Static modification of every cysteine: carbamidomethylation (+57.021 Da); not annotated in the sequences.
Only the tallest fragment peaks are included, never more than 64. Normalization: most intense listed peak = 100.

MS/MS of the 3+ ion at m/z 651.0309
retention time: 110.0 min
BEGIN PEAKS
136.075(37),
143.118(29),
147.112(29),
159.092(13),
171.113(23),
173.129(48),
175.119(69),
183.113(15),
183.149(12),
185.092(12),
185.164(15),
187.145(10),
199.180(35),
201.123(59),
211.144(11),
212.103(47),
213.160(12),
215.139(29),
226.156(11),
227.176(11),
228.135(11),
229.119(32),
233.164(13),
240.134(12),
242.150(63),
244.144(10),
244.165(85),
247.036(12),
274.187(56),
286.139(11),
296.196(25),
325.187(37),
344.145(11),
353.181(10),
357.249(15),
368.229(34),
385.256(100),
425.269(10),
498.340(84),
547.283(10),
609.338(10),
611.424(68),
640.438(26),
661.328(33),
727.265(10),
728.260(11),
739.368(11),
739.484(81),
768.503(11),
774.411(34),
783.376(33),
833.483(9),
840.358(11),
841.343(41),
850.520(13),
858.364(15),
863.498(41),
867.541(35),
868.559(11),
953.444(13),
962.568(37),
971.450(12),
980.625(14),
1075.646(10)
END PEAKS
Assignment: CKEEN(-nh3)TIILQQLLPLR (confidence 0.65)
Fragment matches: 175.119 -> y1, 368.229 -> y3-NH3, 385.256 -> y3, 498.340 -> y4, 611.424 -> y5, 727.265 -> b6-H2O, 728.260 -> b6-NH3, 739.484 -> y6, 840.358 -> b7-H2O, 841.343 -> b7-NH3, 850.520 -> y7-NH3, 858.364 -> b7, 867.541 -> y7, 953.444 -> b8-H2O, 971.450 -> b8, 980.625 -> y8

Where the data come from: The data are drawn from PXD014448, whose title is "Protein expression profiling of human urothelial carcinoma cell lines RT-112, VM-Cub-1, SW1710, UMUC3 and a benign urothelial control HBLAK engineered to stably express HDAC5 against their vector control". The biological source of the sample is Homo sapiens. Cells lysed in urea/thiourea/CHAPS buffer, proteins stacked in acrylamide gel, in-gel trypsin digestion; label-free LC-MS on Ultimate 3000 RSLC with 2 h gradient and Q Exactive Plus, data-dependent top10; MaxQuant LFQ. Recorded for this sample: strain: UM-UC-3; material: cultured cells; genotype: HDAC5 overexpression (lentiviral); health: urothelial carcinoma; medium: DMEM GlutaMAX with 10% fetal calf serum. Protease: trypsin. Frag. method: HCD.